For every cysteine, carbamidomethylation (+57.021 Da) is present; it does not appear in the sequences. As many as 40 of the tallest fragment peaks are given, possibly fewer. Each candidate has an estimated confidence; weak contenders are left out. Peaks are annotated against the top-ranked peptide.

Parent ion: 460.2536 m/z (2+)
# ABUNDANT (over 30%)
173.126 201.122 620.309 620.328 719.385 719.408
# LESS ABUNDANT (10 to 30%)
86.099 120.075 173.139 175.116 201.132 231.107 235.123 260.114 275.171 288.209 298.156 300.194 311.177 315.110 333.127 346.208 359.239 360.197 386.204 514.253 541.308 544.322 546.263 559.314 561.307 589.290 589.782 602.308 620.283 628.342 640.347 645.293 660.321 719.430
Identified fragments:
175.116,y1 +R
288.209,y2 +L
359.239,y3 +A
620.309,y5 +CT
719.385,y6 +V
360.197,y6^2
201.122,b2 +SL
300.194,b3 +V
602.308,y5-18
173.126,a2
86.099,Imm-L/I
Ranking:
* SLVCTALR (confident, 98%)
Modified residues: only the fixed ones
Monoisotopic mass: 918.4957 Da
Error: -3.3 ppm
Bonds covered: 5 of 7
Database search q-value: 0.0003
Observed mass: 918.493 Da
Order taken from the database: S1-L2, C4-T5

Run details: The material is from Homo sapiens. Sample details: material: induced pluripotent stem cells; strain: 32R1-P32. The digest was prepared with trypsin. Run on TripleTOF 5600.